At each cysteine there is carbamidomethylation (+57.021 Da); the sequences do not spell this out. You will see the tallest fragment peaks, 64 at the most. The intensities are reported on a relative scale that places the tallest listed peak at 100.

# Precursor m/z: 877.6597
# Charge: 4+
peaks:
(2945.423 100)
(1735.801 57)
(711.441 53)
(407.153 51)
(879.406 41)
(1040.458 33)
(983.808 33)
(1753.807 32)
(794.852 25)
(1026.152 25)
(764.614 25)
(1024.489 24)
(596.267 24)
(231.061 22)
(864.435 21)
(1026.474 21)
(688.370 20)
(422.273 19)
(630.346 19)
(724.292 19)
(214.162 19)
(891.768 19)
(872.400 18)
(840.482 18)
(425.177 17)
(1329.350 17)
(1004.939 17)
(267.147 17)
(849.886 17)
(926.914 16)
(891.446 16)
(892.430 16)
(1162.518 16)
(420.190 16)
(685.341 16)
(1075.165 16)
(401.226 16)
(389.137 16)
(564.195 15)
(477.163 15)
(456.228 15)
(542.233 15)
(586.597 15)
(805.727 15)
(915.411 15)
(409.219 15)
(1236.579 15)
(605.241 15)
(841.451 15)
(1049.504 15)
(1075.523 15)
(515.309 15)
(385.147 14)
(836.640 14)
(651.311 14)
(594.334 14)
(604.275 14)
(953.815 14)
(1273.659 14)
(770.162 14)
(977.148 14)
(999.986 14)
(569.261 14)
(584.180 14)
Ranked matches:
1. DDGFQSSVTVEMSKDPDSFHEETVEPKPELK, 0.60
2. anything else, 0.40
Neutral mass: 3506.610 Da
Fragment annotation:
2945.423	y26
711.441	y6
1040.458	b28^3
231.061	b2
840.482	y7
891.446	y23^3
1236.579	y21^2

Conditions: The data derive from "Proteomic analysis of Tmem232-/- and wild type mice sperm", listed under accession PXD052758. The sample derives from Mus musculus. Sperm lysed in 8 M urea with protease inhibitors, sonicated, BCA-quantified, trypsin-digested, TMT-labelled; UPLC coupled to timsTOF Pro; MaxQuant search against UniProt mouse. Conditions of this sample: material: sperm from caudal epididymis; time: 8 weeks old; multiplexed genotypes: Tmem232 knockout and wild type. enzyme=trypsin. Acquired on timsTOF Pro. Fragment m/z values are singly charged equivalents where a charge could be assigned, and as recorded otherwise.